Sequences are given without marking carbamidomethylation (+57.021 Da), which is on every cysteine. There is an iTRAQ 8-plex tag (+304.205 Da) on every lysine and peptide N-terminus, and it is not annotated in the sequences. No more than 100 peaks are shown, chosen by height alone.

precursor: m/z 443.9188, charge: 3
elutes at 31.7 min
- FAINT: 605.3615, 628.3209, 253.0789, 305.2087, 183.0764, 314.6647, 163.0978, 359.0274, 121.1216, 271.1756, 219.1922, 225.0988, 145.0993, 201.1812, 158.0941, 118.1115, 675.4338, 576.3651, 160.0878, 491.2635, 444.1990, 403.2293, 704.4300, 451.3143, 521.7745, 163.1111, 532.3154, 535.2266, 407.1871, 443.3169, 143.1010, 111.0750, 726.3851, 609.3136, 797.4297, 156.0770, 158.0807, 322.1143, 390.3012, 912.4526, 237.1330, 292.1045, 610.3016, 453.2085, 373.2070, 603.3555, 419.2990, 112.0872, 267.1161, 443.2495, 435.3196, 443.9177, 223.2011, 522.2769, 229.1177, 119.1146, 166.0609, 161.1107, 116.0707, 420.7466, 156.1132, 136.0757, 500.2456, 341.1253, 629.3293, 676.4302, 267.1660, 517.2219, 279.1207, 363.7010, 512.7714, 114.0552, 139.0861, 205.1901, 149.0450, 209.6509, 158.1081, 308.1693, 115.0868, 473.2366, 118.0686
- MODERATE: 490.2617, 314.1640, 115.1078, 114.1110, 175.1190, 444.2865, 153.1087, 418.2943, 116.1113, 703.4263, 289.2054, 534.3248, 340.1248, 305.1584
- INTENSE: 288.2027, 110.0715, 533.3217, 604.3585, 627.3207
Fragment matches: 175.1190 y1 +R | 288.2027 y2 +L | 403.2293 y3 +D | 490.2617 y4 +S | 627.3207 y5 +H | 314.1640 y5 2+ | 726.3851 y6 +V | 363.7010 y6 2+ | 797.4297 y7 +A | 912.4526 y8 +D | 418.2943 b1 +L | 533.3217 b2 +D | 604.3585 b3 +A | 703.4263 b4 +V | 420.7466 b5 2+ +H | 521.7745 b7 2+ +SD | 158.0941 y1-NH3 | 271.1756 y2-NH3 | 473.2366 y4-NH3 | 609.3136 y5-H2O | 610.3016 y5-NH3 | 305.1584 y5-H2O 2+ | 512.7714 b7-H2O 2+ | 390.3012 a1 | 576.3651 a3 | 675.4338 a4 | 443.9177 prec 3+ | 225.0988 internal HS | 229.1177 internal DL | 237.1330 internal VH | 308.1693 internal AVH | 322.1143 internal HSD-H2O | 340.1248 internal HSD | 453.2085 internal HSDL | 110.0715 immonium H | 112.0872 immonium R-NH3 | 114.1110 reporter ion | 115.1078 reporter ion | 116.1113 reporter ion | 118.1115 reporter ion | 119.1146 reporter ion | 121.1216 reporter ion | 111.0750 immonium H 13C | 289.2054 y2 13C | 314.6647 y5 2+ 13C | 341.1253 internal HSD 13C | 419.2990 b1 13C | 491.2635 y4 13C | 522.2769 b7 2+ 13C | 534.3248 b2 13C | 605.3615 b3 13C | 628.3209 y5 13C | 629.3293 y5 13C2 | 704.4300 b4 13C
Sequence: LDAVHSDLR
Estimated probability: 99%
Formula: C50[13C]7H96N17[15N]O18; Error: -0.7 ppm; Share of listed intensity explained: 78%; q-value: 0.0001; From protein: Putative fatty aldehyde dehydrogenase-like (C7M84_006537, A0A423TET4); Measured neutral mass: 1328.735 Da; Peptide ends: one end was not made by the enzyme; Residues the ladder does not order: none

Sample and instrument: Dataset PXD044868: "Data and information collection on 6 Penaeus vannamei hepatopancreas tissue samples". Species: Penaeus vannamei. Conditions of this sample: material: hepatopancreas; treatment: white spot syndrome virus infection; time: 12 h post infection. enzyme=trypsin. Instrument of acquisition: Q Exactive HF.